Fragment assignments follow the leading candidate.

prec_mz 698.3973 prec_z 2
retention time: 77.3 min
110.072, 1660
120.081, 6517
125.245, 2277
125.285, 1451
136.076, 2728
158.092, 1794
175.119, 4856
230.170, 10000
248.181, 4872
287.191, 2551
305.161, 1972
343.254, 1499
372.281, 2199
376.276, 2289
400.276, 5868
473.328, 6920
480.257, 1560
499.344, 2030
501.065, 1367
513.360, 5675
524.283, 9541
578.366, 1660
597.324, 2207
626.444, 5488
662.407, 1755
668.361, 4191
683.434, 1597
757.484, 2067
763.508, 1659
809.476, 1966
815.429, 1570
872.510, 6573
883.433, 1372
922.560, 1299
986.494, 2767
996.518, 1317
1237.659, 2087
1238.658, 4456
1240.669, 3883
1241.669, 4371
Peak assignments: 175.119 y1, 524.283 y4, 883.433 y7, 996.518 y8, 287.191 b1, 400.276 b2, 513.360 b3, 626.444 b4, 757.484 b5, 872.510 b6, 158.092 y1-NH3, 305.161 y2-NH3, 372.281 a2, 120.081 immonium F, 230.170 cleaved tag
Rank 1: (tmt)-GLLLMDTTFR (prob. 99%)
PTMs: a TMT 6/10/11-plex tag on the N-terminus
Explained intensity: 51%
Cleavages seen: 7 of 9
Protein match: Pyruvate carboxylase (pc, A0A8C5FNX4)
Precursor neutral mass: 1394.780 Da
Order not shown by the fragments: T7-F9

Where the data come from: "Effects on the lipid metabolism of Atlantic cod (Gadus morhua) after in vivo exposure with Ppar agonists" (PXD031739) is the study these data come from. The sample is from Gadus morhua. Juvenile male Atlantic cod were injected with the Ppar agonists WY-14,643 or GW501516 at low and high dose, or with solvent control. Liver proteomics with TMT 10-plex labelling was used to study effects on lipid metabolism. Sample conditions: material: liver. The enzyme used for digestion was trypsin. Peptides were fragmented with HCD and the spectra were recorded on Q Exactive.